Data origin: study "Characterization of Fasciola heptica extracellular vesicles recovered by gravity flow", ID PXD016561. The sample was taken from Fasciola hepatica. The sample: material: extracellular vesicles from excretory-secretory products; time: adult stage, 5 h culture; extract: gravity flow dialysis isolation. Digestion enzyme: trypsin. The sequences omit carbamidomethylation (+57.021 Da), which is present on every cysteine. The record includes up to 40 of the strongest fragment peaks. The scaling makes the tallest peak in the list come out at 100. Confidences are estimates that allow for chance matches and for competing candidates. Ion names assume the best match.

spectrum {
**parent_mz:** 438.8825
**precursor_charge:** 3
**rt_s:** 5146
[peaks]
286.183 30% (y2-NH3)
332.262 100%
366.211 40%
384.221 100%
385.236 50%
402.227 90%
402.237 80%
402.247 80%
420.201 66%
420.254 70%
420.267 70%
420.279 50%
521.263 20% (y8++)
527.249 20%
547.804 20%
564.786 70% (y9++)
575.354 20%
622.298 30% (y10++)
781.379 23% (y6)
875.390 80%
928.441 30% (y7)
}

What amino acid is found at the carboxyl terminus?
Arginine, i.e. R.

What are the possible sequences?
{"ADSLFDEFSKR": "99%"}

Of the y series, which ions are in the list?
y6, y7, y8, y9 and y10.

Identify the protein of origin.
Uncharacterized protein (D915_004263, A0A2H1C5M7), residues 365 to 375.